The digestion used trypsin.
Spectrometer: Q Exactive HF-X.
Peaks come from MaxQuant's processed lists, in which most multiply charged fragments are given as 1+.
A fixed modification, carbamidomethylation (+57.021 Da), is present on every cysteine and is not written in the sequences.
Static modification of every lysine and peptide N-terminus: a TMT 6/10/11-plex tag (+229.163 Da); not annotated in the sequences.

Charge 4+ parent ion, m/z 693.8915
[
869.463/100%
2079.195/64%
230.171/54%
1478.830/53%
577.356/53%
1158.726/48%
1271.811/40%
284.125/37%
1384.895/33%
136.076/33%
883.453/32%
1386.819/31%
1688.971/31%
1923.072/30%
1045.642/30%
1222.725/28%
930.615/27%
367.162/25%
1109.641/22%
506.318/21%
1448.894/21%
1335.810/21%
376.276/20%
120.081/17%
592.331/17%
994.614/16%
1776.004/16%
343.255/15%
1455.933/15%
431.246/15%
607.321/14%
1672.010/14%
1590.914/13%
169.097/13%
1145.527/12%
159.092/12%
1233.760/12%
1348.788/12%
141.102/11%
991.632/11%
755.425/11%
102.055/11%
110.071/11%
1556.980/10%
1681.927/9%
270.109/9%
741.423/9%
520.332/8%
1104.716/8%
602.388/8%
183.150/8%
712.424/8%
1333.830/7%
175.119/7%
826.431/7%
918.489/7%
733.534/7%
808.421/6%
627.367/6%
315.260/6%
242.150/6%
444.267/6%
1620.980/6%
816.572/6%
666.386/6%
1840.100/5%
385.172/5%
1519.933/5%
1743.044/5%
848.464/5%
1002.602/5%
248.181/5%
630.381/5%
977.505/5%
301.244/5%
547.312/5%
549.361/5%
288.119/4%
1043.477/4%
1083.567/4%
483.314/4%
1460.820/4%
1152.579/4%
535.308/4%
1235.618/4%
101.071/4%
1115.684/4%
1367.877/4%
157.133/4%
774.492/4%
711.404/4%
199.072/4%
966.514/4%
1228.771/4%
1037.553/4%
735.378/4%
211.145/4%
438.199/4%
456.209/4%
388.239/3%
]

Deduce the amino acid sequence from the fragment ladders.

In neutral form, the 4+ precursor at m/z 693.8915 has a mass of 2771.537 Da.

Series: y; read from: C-terminus; start: water plus a proton (19.018):
y1 376.276: +357.258 = K(+229.16)
y2 733.534: +357.258 = K(+229.16)
y4 994.614: +261.080 = a gap, perhaps C(+57.02) + T, or M(+15.99) + N
y5 1109.641: +115.027 = D
y6 1222.725: +113.084 = L/I
y7 1335.810: +113.085 = L/I
y8 1448.894: +113.084 = L/I
y9 1519.933: +71.039 = A
y10 1620.980: +101.047 = T
Subtracting the last y ion from MH+: 1151.56 = unidentified residues

b ions in order from the N-terminus, measured from a proton (1.007):
b1 343.255: +342.248 = L/I with the terminal +229.16
b2 506.318: +163.063 = Y
b3 577.356: +71.038 = A
b5 869.463: +292.107 = a gap, perhaps E + Y
b6 966.514: +97.051 = P
b7 1037.553: +71.039 = A
b8 1152.579: +115.026 = D

These steps get as far as LYA[292.107 Da]PADTALLLD[261.080 Da]KK, leaving the gaps open. L = Leu or Ile.

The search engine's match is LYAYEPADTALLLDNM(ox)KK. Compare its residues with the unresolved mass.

The gap of 292.107 is YE, calculated 292.106.
The gap of 261.080 is NM(ox), calculated 261.078.
Its calculated mass is 2771.539 Da, and the precursor gives 2771.537.

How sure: confident
Peak annotations:
imm. E: 102.06
imm. Y: 136.08
tag ion: 230.17
int. ADT-H2O: 270.11
int. PAD: 284.13
int. ADT: 288.12
a1: 315.26
b1: 343.26
y1: 376.28
int. PADT: 385.17
int. PADTA: 456.21
b2: 506.32
a3: 549.36
b3: 577.36
y2: 733.53
y3-CH4SO: 816.57
b5: 869.46
y4-CH4SO: 930.62
b6: 966.51
y4: 994.61
b7: 1037.55
y5-CH4SO: 1045.64
y5: 1109.64
b8: 1152.58
y6-CH4SO: 1158.73
y6: 1222.73
b9-H2O: 1235.62
y7-CH4SO: 1271.81
y7: 1335.81
y8-CH4SO: 1384.90
y8: 1448.89
y9-CH4SO: 1455.93
y9: 1519.93
y10-CH4SO: 1556.98
y10: 1620.98
y11-CH4SO: 1672.01
y12-CH4SO: 1743.04
y13-CH4SO: 1840.10